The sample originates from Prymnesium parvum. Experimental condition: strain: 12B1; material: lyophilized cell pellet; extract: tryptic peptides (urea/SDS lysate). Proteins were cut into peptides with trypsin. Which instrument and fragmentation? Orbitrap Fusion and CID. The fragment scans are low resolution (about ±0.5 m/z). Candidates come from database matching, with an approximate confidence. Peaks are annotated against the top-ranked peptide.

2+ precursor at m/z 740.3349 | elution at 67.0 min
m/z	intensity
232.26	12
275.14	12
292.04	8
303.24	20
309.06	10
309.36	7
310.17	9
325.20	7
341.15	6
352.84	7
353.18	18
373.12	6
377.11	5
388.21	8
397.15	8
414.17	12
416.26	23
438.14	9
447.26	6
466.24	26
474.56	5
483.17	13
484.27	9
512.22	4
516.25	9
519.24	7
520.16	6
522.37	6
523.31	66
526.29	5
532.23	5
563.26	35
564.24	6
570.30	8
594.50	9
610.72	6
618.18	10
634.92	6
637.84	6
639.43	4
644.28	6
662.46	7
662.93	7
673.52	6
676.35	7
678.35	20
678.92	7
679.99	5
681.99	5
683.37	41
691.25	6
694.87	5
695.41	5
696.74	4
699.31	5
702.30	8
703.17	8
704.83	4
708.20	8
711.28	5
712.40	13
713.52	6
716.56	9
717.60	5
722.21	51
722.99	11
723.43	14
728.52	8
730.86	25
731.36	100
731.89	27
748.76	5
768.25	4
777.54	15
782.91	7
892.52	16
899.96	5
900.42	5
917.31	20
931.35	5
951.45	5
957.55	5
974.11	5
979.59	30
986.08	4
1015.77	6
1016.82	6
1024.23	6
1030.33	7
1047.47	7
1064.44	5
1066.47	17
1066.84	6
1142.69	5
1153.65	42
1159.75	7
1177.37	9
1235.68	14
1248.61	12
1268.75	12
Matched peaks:
  232.26 y2 +GR
  303.24 y3 +A
  416.26 y4 +L
  563.26 y5 +F
  662.46 y6 +V
  777.54 y7 +D
  892.52 y8 +D
  979.59 y9 +S
  1066.47 y10 +S
  1153.65 y11 +S
  1268.75 y12 +D
  683.37 y13^2 +P
  414.17 b4
  917.31 b9
  1064.44 b10 +F
  1177.37 b11 +L
  1248.61 b12 +A
  309.06 b3-H2O
  397.15 b4-NH3
  483.17 b5-H2O
  570.30 b6-H2O
  900.42 b9-NH3
  1047.47 b10-NH3
  731.36 prec-H2O^2
  564.24 y5 iso1
First choice: NPDSSSDDVFLAGR 99%
Modified residues: none
Formula: C61H94N18O25
Precursor mass error: -5.7 ppm
Matched intensity: 41%
Bond coverage: 12 of 13
Protein: Calmodulin (AB1Y20_003034, A0AB34JAQ5)
Position in protein: 33-46
Organism: Prymnesium parvum
Order not shown by the fragments: G13-R14